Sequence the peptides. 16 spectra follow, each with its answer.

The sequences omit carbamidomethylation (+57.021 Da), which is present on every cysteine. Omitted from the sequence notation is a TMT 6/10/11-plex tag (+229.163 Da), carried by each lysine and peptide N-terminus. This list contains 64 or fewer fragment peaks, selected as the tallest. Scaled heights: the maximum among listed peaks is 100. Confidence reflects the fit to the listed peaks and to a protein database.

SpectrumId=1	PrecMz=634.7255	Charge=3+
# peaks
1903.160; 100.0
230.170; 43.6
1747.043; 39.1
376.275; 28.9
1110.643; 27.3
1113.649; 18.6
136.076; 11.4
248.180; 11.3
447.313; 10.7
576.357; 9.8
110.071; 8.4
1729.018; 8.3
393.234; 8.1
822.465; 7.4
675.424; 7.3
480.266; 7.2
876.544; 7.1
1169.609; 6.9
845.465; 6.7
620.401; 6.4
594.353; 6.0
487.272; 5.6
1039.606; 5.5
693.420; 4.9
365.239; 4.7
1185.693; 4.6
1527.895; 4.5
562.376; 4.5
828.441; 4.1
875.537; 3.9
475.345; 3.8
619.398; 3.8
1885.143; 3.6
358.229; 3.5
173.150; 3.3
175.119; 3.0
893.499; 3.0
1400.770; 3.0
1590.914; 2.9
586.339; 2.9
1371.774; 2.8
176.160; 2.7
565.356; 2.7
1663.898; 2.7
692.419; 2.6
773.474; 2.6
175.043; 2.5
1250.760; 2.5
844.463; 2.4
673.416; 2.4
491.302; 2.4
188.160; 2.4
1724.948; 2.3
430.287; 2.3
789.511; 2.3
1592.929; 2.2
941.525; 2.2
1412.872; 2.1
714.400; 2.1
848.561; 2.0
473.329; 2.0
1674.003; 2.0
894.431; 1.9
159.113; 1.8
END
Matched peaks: 230.17: cleaved tag, 376.28: y1, 487.27: b2, 828.44: b5, 358.23: b1, 586.34: b3, 491.30: y2, 941.53: b6, 714.40: b4, 848.56: y3
Candidates, best first:
1. QEVQNLIKDK (90%)
Modified residues: only the fixed ones
Theoretical neutral mass: 1901.1554 Da
Mass error: -0.4 ppm
Matched intensity: 19%

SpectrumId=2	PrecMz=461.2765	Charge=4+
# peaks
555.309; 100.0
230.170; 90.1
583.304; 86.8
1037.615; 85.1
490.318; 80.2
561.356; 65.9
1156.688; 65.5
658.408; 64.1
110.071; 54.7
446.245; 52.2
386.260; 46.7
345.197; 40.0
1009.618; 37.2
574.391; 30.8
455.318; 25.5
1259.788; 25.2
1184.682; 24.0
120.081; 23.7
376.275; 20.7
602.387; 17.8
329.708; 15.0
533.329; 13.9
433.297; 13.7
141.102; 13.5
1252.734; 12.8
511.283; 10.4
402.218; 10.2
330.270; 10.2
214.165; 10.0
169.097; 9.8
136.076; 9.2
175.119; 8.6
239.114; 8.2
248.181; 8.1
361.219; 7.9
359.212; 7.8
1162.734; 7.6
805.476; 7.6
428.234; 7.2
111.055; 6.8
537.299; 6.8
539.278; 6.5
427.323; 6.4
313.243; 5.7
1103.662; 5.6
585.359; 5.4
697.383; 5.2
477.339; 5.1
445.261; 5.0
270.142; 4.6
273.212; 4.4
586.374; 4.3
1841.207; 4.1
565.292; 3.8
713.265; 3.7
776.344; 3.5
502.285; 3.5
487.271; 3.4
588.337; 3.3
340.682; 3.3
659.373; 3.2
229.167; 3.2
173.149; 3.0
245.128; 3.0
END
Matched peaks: 555.31: a3, 230.17: cleaved tag, 583.30: b3, 1037.62: b5, 490.32: y3, 561.36: y4, 1156.69: a6, 658.41: y5, 110.07: immonium H, 446.25: b2, 345.20: b1, 1009.62: a5, 455.32: PK internal, 1259.79: y8, 1184.68: b6, 120.08: immonium F, 376.28: y1, 602.39: PKF internal, 329.71: y5^2+, 433.30: y2, 141.10: PA-28 internal, 169.10: PA internal, 239.11: TH internal, 1162.73: y7, 805.48: y6, 428.23: b2-18, 427.32: PK-28 internal, 565.29: b3-18, 340.68: b4^2+, 245.13: FP internal
Candidates, best first:
1. DTHPKFPAGGK (99%)
Modified residues: only the fixed ones
Theoretical neutral mass: 1841.0768 Da
Mass error: +0.0 ppm
Matched intensity: 79%

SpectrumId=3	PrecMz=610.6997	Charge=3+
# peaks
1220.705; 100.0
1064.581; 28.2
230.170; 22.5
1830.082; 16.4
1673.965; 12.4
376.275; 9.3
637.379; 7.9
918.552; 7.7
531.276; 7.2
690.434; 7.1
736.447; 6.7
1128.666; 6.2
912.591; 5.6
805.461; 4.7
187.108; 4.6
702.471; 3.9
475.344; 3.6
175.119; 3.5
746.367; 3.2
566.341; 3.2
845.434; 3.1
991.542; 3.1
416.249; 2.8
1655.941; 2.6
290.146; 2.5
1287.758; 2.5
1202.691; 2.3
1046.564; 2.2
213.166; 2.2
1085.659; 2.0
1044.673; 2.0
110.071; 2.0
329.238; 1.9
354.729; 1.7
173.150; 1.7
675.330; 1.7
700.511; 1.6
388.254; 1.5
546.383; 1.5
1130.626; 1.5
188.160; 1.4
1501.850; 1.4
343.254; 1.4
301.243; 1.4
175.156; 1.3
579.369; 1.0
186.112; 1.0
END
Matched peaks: 230.17: cleaved tag, 1830.08: precursor, 175.12: y1, 1287.76: y9, 1044.67: y7, 329.24: b1, 1501.85: y11, 301.24: a1
Candidates, best first:
1. VVDNEGTLQLKR (90%)
Modified residues: only the fixed ones
Theoretical neutral mass: 1829.0776 Da
Mass error: -0.2 ppm
Matched intensity: 16%

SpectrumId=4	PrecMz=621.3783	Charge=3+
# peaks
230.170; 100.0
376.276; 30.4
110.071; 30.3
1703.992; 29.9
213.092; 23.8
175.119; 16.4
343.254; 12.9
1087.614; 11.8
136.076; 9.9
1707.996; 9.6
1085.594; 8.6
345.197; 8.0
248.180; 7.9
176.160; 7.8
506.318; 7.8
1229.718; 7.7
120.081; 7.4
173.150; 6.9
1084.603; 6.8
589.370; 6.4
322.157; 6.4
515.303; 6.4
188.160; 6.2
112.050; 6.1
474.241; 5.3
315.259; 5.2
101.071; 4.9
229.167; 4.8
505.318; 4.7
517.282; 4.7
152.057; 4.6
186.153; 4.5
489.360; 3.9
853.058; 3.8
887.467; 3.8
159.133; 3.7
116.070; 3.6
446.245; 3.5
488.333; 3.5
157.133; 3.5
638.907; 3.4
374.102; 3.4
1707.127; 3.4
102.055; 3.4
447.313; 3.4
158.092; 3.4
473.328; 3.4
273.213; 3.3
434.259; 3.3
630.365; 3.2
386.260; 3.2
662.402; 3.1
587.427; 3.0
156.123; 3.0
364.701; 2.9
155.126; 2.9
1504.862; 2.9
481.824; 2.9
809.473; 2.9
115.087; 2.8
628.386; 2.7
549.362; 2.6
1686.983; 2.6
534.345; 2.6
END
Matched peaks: 230.17: cleaved tag, 376.28: y1, 345.20: b1, 101.07: immonium Q, 505.32: y2, 517.28: b3, 887.47: b6, 488.33: y4^2+, 102.06: immonium E, 630.37: b4
Candidates, best first:
1. DATIQELKEK (90%)
Modified residues: only the fixed ones
Theoretical neutral mass: 1861.1129 Da
Mass error: +0.1 ppm
Matched intensity: 32%

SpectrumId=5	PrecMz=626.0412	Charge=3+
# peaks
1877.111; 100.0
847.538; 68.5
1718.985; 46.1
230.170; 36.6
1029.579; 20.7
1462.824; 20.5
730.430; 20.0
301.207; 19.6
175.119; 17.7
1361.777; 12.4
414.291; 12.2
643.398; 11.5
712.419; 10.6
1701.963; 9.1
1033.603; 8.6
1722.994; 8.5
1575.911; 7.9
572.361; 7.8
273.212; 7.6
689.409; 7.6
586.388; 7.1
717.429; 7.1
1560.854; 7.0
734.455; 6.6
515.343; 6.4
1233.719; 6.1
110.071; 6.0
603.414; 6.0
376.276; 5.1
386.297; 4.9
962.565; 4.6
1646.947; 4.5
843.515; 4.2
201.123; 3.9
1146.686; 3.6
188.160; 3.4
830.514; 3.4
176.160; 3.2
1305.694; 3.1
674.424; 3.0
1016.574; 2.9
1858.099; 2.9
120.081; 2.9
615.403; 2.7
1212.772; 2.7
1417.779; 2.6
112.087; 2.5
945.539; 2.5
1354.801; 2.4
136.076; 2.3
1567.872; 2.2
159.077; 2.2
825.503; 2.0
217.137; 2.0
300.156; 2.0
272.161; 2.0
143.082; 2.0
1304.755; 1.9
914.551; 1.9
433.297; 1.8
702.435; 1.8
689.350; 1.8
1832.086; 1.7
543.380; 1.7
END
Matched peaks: 847.54: y5, 230.17: cleaved tag, 1029.58: b9, 1462.82: y12, 730.43: b6, 301.21: b1, 175.12: y1, 1361.78: y11, 414.29: b2, 643.40: b5, 712.42: b6-18, 1033.60: y7, 1575.91: y13, 572.36: b4, 273.21: a1, 586.39: y3-17, 717.43: y4-17, 734.46: y4, 515.34: b3, 1233.72: y9, 603.41: y3, 386.30: a2, 962.57: y6, 843.52: b7, 201.12: SL internal, 1146.69: y8, 830.51: y5-17, 1016.57: y7-17, 615.40: a5, 112.09: immonium R-17, 945.54: y6-17, 159.08: TG internal, 825.50: b7-18, 300.16: LAD internal, 272.16: ITG internal, 1304.76: y10, 914.55: b8, 702.44: a6
Candidates, best first:
1. AITGASLADIMAKR (99%)
Modified residues: only the fixed ones
Theoretical neutral mass: 1875.1017 Da
Mass error: +0.0 ppm
Matched intensity: 61%

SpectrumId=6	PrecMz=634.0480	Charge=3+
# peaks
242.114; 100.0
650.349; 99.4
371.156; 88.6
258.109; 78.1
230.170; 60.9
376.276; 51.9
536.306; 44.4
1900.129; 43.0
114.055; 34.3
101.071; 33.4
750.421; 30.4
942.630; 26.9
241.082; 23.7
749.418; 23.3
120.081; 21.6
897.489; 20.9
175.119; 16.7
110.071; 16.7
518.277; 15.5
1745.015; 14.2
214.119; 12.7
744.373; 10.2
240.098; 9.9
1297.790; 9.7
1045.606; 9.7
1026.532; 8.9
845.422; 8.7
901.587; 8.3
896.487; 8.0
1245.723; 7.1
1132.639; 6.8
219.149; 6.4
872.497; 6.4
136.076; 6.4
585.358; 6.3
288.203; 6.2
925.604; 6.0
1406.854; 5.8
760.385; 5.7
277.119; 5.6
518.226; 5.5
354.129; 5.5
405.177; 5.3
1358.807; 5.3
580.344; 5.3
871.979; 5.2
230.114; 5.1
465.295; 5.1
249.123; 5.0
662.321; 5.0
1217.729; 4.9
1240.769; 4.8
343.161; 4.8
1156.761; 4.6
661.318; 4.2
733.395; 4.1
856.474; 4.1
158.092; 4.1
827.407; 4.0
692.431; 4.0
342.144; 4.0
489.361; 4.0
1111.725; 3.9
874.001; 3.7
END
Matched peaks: 230.17: cleaved tag, 1900.13: precursor, 942.63: y6, 175.12: y1, 518.28: b4, 744.37: b6, 845.42: b7, 925.60: y6-17, 1156.76: y8, 158.09: y1-17, 827.41: b7-18
Candidates, best first:
1. GGSSPETLPSLLKR (90%)
Modified residues: only the fixed ones
Theoretical neutral mass: 1899.1195 Da
Mass error: +1.4 ppm
Matched intensity: 18%

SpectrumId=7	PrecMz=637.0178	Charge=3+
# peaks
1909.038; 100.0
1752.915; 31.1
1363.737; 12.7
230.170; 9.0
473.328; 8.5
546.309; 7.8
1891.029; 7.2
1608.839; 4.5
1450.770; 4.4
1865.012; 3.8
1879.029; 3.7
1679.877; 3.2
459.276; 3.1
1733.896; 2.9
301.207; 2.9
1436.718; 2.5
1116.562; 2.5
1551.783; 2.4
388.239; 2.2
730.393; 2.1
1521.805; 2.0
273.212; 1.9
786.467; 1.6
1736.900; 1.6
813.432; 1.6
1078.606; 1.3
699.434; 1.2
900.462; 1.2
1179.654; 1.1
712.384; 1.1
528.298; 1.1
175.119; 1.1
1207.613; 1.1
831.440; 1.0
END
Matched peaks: 1909.04: precursor, 1363.74: y11, 230.17: cleaved tag, 473.33: y2, 546.31: b4, 1608.84: y14, 1450.77: y12, 459.28: b3, 301.21: b1, 1436.72: b13, 388.24: b2, 730.39: b6, 1521.81: y13, 273.21: a1, 786.47: y5-17, 813.43: b7-18, 1078.61: y8, 699.43: y4-17, 900.46: b8-18, 1179.65: y9, 712.38: b6-18, 528.30: b4-18, 831.44: b7
Candidates, best first:
1. ASASPSTSSTSSRPK (99%)
Modified residues: only the fixed ones
Theoretical neutral mass: 1908.0318 Da
Mass error: -0.1 ppm
Matched intensity: 74%

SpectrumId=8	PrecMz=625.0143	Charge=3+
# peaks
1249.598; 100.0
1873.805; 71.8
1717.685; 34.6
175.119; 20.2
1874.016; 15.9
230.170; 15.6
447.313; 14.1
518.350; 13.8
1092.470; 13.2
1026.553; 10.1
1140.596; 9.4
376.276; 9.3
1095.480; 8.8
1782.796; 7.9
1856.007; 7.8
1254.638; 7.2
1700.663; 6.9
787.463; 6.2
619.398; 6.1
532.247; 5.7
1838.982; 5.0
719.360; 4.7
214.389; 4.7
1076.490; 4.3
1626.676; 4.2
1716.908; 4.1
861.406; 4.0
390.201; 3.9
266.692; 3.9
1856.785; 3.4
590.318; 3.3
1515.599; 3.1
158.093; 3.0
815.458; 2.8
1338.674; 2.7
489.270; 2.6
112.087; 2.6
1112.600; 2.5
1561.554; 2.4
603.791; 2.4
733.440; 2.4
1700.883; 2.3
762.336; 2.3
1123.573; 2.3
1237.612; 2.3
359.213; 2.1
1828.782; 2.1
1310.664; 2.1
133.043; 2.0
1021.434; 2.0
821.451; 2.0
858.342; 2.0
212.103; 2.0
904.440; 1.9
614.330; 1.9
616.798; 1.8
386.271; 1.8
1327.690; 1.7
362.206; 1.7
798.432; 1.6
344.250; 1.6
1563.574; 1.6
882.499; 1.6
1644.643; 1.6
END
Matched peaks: 230.17: cleaved tag, 447.31: y2, 518.35: y3, 1026.55: b8, 1140.60: b9, 376.28: y1, 1254.64: b10, 787.46: a6, 619.40: y4, 815.46: b6, 112.09: immonium R-17, 1112.60: a9, 733.44: y5, 1123.57: b9-17, 1237.61: b10-17, 386.27: b1, 798.43: b6-17
Candidates, best first:
1. RPSASSPNNNTAAK (99%)
Modified residues: only the fixed ones
Theoretical neutral mass: 1872.0219 Da
Mass error: -0.5 ppm
Matched intensity: 22%

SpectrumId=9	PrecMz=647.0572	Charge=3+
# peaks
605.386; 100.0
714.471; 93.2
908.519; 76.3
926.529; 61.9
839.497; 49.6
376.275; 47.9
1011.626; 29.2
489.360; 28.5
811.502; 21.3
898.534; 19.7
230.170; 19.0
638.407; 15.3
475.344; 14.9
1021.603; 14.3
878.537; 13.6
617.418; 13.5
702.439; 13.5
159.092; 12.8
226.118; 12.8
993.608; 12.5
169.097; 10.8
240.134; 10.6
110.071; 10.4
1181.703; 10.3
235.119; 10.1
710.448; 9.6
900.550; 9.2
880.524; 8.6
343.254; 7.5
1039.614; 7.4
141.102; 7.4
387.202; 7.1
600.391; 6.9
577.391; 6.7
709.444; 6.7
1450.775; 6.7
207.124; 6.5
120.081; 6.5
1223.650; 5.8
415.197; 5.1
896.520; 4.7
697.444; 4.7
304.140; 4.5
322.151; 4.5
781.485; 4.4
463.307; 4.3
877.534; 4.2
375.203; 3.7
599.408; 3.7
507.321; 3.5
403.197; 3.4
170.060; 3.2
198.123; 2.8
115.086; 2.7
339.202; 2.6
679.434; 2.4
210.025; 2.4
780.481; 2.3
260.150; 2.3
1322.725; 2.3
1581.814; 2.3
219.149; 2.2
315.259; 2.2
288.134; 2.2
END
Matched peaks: 605.39: b3, 714.47: y4, 908.52: b6-18, 926.53: b6, 839.50: b5, 376.28: y1, 489.36: y2, 811.50: a5, 898.53: a6, 230.17: cleaved tag, 1021.60: b7-18, 617.42: y3, 702.44: b4, 159.09: immonium W, 226.12: PQ internal, 110.07: immonium H, 235.12: PH internal, 900.55: y5, 343.25: b1, 1039.61: b7, 387.20: SLW internal, 600.39: y3-17, 577.39: a3, 207.12: PH-28 internal, 697.44: y4-17, 304.14: PHS-18 internal, 322.15: PHS internal, 599.41: y3-18, 507.32: y6^2+, 198.12: PQ-28 internal, 339.20: PQI internal, 315.26: a1
Candidates, best first:
1. LYVPHSLWPQIK (99%)
Modified residues: only the fixed ones
Theoretical neutral mass: 1938.1497 Da
Mass error: +0.0 ppm
Matched intensity: 75%

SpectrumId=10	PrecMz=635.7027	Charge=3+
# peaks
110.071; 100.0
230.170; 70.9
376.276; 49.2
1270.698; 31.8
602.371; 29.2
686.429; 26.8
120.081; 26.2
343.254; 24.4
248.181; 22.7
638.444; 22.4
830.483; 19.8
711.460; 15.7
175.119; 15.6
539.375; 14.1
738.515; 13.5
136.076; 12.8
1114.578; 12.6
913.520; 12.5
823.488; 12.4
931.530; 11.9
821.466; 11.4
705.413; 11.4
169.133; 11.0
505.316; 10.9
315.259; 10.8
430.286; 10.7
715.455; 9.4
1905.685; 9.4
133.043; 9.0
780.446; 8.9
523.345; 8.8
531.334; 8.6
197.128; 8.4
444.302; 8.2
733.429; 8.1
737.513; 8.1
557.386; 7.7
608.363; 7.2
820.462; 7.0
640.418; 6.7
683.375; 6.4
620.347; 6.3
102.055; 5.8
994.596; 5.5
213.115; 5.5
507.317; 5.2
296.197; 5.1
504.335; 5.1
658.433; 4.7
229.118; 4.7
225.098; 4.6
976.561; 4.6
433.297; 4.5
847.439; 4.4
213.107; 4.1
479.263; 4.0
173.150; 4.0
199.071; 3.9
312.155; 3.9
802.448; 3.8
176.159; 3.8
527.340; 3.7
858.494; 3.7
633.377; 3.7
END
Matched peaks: 230.17: cleaved tag, 376.28: y1, 120.08: immonium F, 711.46: b5, 430.29: b2, 780.45: y4, 640.42: b4, 102.06: immonium E, 504.34: y2, 976.56: y6, 527.34: b3, 858.49: b6, 633.38: y3
Candidates, best first:
1. SIPLAM[Oxidation]APVFEQK (98%)
Modified residues: oxidation on M6
Theoretical neutral mass: 1904.0847 Da
Mass error: +0.8 ppm
Matched intensity: 26%

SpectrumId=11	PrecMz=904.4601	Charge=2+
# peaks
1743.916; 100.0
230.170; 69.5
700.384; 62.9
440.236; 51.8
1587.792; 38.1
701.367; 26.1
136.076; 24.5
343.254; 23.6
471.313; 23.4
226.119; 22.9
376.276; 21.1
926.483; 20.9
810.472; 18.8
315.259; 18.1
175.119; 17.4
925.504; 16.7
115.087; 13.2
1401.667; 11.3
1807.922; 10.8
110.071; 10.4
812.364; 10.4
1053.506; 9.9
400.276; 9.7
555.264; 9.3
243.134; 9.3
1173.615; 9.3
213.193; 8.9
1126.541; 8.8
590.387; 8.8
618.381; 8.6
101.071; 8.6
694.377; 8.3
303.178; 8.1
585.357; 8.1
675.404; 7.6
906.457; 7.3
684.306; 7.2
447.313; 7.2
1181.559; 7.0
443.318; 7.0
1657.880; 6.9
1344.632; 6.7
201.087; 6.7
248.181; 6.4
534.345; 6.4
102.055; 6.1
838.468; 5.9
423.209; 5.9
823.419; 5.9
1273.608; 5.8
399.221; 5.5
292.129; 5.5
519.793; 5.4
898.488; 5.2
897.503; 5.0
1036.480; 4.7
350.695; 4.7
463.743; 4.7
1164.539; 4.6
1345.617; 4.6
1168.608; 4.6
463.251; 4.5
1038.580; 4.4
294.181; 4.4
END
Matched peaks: 230.17: cleaved tag, 136.08: immonium Y, 343.25: b1, 471.31: b3, 376.28: y1, 810.47: a6, 315.26: a1, 1401.67: y11-64, 1807.92: precursor, 400.28: b2, 1126.54: y8-64, 590.39: a4, 618.38: b4, 694.38: y4, 675.40: b5, 906.46: y6-64, 447.31: y2, 443.32: a3, 534.35: y3, 102.06: immonium E, 838.47: b6, 823.42: y5, 1273.61: y9-64
Candidates, best first:
1. IGAFGYM[Oxidation]ECSAK (99%)
Modified residues: oxidation on M7
Theoretical neutral mass: 1806.9050 Da
Mass error: +0.3 ppm
Matched intensity: 36%

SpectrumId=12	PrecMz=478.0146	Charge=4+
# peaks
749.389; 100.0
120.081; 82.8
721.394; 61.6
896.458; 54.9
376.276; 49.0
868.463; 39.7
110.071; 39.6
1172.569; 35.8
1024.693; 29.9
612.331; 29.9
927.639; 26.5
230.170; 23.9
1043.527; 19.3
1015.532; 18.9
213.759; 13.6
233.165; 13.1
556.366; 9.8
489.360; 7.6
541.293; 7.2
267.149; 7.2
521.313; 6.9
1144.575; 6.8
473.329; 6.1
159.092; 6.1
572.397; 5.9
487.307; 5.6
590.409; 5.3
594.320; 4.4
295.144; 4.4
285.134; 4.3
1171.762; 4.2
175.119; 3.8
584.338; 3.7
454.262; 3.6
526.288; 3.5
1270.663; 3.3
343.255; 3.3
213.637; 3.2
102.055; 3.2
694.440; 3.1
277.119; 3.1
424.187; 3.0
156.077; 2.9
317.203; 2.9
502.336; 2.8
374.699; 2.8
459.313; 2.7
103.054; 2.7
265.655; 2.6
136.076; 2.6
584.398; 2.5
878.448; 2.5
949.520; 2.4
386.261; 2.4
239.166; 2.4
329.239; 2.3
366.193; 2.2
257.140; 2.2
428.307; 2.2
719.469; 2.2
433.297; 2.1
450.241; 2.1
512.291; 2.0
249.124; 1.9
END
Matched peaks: 749.39: b5, 120.08: immonium F, 721.39: a5, 896.46: b6, 376.28: y1, 868.46: a6, 110.07: immonium H, 1172.57: b8, 612.33: b4, 230.17: cleaved tag, 1043.53: b7, 1015.53: a7, 541.29: b3, 267.15: FF-28 internal, 1144.58: a8, 572.40: y3-18, 590.41: y3, 594.32: b4-18, 295.14: FF internal, 285.13: HF internal, 584.34: a4, 454.26: b2, 102.06: immonium E, 277.12: FE internal, 424.19: FFE internal, 317.20: b1, 459.31: y2-18, 878.45: b6-18, 239.17: y2^2+, 366.19: b5-18^2+, 257.14: HF-28 internal, 719.47: y4-18, 249.12: FE-28 internal
Candidates, best first:
1. SHSAHFFEFLTK (99%)
Modified residues: only the fixed ones
Theoretical neutral mass: 1908.0300 Da
Mass error: -0.3 ppm
Matched intensity: 78%

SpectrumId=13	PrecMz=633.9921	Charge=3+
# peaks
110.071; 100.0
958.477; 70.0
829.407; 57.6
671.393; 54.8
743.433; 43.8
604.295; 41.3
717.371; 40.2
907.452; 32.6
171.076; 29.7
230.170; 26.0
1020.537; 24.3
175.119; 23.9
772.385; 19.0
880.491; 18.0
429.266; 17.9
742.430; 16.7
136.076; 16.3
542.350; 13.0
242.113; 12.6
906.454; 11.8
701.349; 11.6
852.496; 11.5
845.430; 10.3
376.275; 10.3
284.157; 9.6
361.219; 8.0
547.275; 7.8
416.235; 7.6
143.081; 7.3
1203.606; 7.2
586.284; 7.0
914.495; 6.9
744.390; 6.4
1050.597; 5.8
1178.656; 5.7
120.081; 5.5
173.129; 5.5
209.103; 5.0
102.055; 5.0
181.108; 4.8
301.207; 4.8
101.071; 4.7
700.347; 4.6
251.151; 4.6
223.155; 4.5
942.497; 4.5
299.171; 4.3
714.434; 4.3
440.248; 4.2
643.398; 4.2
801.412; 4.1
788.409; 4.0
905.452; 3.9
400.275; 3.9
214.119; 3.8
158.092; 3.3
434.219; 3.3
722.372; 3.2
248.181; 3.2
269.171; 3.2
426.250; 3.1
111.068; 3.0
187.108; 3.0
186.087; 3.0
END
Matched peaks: 958.48: y10, 829.41: b7, 604.30: b4, 717.37: y7, 230.17: cleaved tag, 175.12: y1, 772.39: b6, 242.11: P[Oxidation]GA internal, 701.35: b5, 845.43: y9, 547.28: b3, 416.24: b2, 586.28: b4-18, 914.50: a8, 744.39: a6, 102.06: immonium E, 700.35: y7-17, 942.50: b8, 801.41: a7, 788.41: y8, 158.09: y1-17
Candidates, best first:
1. GEMGPAGIP[Oxidation]GAPGLM[Oxidation]GAR (90%)
2. GEMGPAGIP[Oxidation]GAP[Oxidation]GLMGAR (5%)
Same sequence; the site is what is uncertain.
Modified residues: oxidation on P9 and oxidation on M15
Theoretical neutral mass: 1898.9545 Da
Mass error: -0.0 ppm
Matched intensity: 41%

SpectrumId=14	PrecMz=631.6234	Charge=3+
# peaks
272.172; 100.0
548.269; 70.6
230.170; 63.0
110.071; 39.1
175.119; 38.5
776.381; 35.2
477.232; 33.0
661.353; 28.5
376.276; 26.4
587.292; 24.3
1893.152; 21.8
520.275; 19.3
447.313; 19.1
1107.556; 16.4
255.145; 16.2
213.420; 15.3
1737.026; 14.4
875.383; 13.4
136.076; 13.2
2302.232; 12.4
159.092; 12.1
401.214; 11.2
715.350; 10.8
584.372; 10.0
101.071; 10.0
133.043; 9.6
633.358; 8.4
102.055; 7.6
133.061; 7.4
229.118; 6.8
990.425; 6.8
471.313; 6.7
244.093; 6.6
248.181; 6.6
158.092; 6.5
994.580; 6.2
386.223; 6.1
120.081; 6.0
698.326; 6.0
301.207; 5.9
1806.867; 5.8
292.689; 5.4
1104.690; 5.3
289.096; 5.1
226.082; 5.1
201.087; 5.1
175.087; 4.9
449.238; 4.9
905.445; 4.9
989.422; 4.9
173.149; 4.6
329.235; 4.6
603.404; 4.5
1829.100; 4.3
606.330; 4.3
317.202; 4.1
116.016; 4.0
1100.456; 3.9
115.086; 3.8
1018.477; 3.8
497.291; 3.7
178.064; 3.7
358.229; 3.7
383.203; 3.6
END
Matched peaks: 272.17: y2, 548.27: b3, 230.17: cleaved tag, 175.12: y1, 776.38: b5, 477.23: b2, 661.35: b4, 587.29: y4, 520.28: a3, 255.15: y2-17, 875.38: y6, 159.09: immonium W, 401.21: y3, 715.35: y5, 101.07: immonium Q, 133.04: immonium C(cam), 633.36: a4, 102.06: immonium E, 229.12: LD internal, 244.09: DQ internal, 158.09: y1-17, 698.33: y5-17, 289.10: CQ internal, 449.24: a2, 989.42: y7, 317.20: b1, 1100.46: y8-17, 1018.48: b7, 383.20: y3-18
Candidates, best first:
1. SCALDQNCQWEPR (99%)
Modified residues: only the fixed ones
Theoretical neutral mass: 1891.8508 Da
Mass error: -1.3 ppm
Matched intensity: 64%

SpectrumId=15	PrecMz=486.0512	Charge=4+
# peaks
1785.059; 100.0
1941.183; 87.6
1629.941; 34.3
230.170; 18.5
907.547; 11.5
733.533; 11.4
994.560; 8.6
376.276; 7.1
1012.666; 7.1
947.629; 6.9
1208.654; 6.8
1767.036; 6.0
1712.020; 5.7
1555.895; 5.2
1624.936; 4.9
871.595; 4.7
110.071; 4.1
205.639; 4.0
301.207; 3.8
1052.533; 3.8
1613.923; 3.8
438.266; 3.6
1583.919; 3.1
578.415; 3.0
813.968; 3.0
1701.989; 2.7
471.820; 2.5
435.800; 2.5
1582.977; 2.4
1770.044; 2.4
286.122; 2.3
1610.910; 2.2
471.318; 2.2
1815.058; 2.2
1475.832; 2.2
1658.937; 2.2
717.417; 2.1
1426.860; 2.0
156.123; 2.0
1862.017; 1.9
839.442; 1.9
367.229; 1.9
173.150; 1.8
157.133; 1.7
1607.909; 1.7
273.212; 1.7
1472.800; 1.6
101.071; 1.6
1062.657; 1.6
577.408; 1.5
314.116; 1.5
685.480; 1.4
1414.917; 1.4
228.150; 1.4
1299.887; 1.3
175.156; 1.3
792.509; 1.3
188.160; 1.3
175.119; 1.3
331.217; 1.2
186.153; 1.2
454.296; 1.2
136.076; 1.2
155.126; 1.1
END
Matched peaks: 1941.18: precursor, 230.17: cleaved tag, 733.53: y2, 994.56: b4, 376.28: y1, 947.63: y4, 1208.65: b6, 1582.98: y7, 1062.66: y5, 331.22: a1, 136.08: immonium Y
Candidates, best first:
1. EYKDVDKK (90%)
Modified residues: only the fixed ones
Theoretical neutral mass: 1940.1754 Da
Mass error: +0.1 ppm
Matched intensity: 36%

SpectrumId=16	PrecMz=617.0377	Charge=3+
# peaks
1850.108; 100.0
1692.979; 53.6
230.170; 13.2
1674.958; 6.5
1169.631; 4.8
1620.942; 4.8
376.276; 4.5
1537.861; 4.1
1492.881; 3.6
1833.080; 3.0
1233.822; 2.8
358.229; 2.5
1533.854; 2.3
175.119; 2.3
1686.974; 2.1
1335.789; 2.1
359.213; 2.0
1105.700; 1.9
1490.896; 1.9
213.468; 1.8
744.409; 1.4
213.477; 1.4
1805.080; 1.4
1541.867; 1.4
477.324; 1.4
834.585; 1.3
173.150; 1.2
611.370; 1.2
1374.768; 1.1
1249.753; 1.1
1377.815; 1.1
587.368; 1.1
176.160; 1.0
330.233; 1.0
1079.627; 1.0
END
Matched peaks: 230.17: cleaved tag, 376.28: y1, 358.23: b1, 1335.79: y8, 1105.70: y6, 744.41: b5, 477.32: y2, 834.59: y3, 330.23: a1
Candidates, best first:
1. QGVTEAAEKTK (90%)
Modified residues: only the fixed ones
Theoretical neutral mass: 1848.0925 Da
Mass error: -0.7 ppm
Matched intensity: 12%

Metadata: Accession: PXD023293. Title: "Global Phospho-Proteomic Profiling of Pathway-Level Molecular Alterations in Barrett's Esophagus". Sample species: Homo sapiens. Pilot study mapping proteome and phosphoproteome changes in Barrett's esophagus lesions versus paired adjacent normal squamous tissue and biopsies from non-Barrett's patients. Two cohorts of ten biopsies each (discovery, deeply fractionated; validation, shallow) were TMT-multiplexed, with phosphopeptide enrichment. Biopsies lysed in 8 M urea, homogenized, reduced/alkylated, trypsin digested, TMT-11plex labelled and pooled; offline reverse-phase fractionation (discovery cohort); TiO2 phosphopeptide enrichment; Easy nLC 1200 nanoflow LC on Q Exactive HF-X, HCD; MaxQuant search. The digestion used trypsin. The data come from Q Exactive HF-X. Fragment m/z values are singly charged equivalents where a charge could be assigned, and as recorded otherwise.